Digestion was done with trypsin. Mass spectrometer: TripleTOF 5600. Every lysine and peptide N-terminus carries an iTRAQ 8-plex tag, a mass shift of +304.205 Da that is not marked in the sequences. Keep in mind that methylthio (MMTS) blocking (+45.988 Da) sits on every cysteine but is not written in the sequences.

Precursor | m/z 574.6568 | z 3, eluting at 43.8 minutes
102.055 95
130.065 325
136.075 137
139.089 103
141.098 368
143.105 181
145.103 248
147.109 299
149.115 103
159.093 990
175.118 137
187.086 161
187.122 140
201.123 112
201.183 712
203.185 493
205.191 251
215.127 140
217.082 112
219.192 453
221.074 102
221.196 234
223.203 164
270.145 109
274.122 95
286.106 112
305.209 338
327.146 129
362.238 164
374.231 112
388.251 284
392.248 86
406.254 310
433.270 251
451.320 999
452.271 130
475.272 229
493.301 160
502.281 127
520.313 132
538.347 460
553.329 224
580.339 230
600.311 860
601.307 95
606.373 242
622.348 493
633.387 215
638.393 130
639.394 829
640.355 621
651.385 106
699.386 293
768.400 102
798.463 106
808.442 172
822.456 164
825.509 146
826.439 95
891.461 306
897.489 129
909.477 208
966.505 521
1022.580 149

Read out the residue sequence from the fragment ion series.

Charge 3+ and m/z 574.6568 put the neutral mass of the precursor at 1720.949 Da.

y ladder as read from the C-terminus, with water plus a proton (19.018) as the base:
y1 451.320: +432.302 = K(+304.21)
y2 538.347: +87.027 = S
y3 639.394: +101.047 = T
y5 825.509: +186.115 = a gap that may be S + V (this step gives no order)
From the last y ion to the whole peptide (MH+): 896.45 = a gap that this step does not resolve

b ladder as read from the N-terminus, with a proton (1.007) as the base:
b1 406.254: +405.247 = T with the terminal +304.21
b2 553.329: +147.075 = F
b3 640.355: +87.026 = S
b4 826.439: +186.084 = W
b5 897.489: +71.050 = A

That gives TFSWA[186.115 Da]TSK; these steps do not settle the rest.

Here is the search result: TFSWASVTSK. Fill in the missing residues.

Gap 186.115 -> SV (186.100)
Its calculated mass is 1720.961 Da, and the precursor gives 1720.949.

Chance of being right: 99%
Ions assigned: Imm-W = 159.093; b1 = 406.254; y1 = 451.320; y2 = 538.347; b2 = 553.329; b3-H2O = 622.348; y3 = 639.394; b3 = 640.355; b4-H2O = 808.442; y5 = 825.509; b4 = 826.439; b5 = 897.489; b6-H2O = 966.505